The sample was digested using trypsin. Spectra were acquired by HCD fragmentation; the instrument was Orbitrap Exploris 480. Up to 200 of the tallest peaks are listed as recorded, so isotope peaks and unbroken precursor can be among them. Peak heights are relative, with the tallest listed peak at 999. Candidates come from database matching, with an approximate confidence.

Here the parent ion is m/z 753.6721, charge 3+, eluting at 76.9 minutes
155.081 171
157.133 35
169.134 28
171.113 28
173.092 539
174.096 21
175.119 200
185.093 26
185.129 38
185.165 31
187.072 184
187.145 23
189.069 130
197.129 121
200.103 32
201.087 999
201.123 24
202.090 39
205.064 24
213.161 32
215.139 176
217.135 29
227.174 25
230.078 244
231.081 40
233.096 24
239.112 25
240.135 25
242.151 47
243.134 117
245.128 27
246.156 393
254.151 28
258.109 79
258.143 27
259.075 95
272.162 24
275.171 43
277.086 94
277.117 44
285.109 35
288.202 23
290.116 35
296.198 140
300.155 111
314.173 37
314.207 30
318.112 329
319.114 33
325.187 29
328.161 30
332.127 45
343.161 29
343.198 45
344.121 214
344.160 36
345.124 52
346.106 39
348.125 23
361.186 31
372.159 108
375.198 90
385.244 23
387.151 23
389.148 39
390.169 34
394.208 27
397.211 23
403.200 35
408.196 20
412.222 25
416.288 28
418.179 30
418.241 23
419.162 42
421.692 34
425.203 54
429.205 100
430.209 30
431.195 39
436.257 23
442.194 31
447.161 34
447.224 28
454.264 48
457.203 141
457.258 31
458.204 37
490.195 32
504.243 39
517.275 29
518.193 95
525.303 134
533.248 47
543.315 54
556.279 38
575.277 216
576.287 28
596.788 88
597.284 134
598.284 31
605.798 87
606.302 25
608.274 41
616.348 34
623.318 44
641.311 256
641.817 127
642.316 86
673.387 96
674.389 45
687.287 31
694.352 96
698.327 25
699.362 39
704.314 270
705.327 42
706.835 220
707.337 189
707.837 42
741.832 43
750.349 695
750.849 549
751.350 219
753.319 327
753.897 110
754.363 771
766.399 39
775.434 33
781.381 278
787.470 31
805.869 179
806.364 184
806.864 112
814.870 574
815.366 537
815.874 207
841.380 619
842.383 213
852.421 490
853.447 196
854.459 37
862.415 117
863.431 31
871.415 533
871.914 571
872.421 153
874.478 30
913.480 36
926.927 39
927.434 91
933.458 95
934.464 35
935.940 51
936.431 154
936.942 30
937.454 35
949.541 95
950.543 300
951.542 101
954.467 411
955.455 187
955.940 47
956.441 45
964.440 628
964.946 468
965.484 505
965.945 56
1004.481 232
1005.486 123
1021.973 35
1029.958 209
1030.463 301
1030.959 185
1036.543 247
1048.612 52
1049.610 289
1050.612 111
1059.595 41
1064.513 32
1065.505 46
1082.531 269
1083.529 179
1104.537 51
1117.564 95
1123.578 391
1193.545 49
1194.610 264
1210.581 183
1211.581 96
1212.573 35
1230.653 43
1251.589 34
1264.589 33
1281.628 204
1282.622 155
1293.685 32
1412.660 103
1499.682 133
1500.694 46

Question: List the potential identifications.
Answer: AEMGELESMAQQLHEAEEAR
Estimated confidence: 99%

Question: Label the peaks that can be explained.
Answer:
201.087	b2
750.349	y13++
964.440	y17++
841.380	y7
814.870	y14++
871.914	y15++ isotope
750.849	y13++ isotope
173.092	a2
815.366	y14++ isotope
871.415	y15++
964.946	y17++ isotope
954.467	y8
246.156	y2
318.112	internal EMG
1030.463	y18++ isotope
704.314	y6
1082.531	y9
641.311	y11++
706.835	y12++
751.350	y13++ 2nd isotope
575.277	y5
842.383	y7 isotope
1029.958	y18++
815.874	y14++ 2nd isotope
1281.628	y11
175.119	y1
707.337	y12++ isotope
1030.959	y18++ 2nd isotope
806.364	y14-H2O++ isotope
187.072	internal GE
1210.581	y10
805.869	y14-H2O++
1083.529	y9 isotope
215.139	internal EL-CO
1282.622	y11 isotope
872.421	y15++ 2nd isotope
597.284	y10-NH3++
1499.682	y13
189.069	internal MG
641.817	y11++ isotope
862.415	y15-H2O++
243.134	internal EL
806.864	y14-H2O++ 2nd isotope
300.155	internal GEL
1412.660	y12
1211.581	y10 isotope
518.193	b5
927.434	y16-NH3++
375.198	y3
596.788	y10-H2O++
605.798	y10++
642.316	y11++ 2nd isotope
935.940	y16++
1193.545	y10-NH3
533.248	y9-NH3++
242.151	internal QL
955.940	y17-NH3++
1500.694	y13 isotope
1065.505	y9-NH3
332.127	b3
956.441	y17-NH3++ isotope
741.832	y13-NH3++
707.837	y12++ 2nd isotope
419.162	internal ESMA
202.090	b2 isotope
431.195	internal MGEL
504.243	y4
926.927	y16-H2O++
389.148	b4
290.116	internal SMA
319.114	internal EMG isotope
1264.589	y11-NH3
200.103	internal AQ
490.195	a5
1064.513	y9-H2O
687.287	y6-NH3
328.161	internal AQQ
606.302	y10++ isotope
698.327	y12-NH3++
348.125	internal ESM
174.096	a2 isotope
Probably mixed in: NDNIVYIGDLIQK (2+), giving b2 230.078, y2 275.171, b3 344.121, b4 457.203, y6 673.387, y8 949.541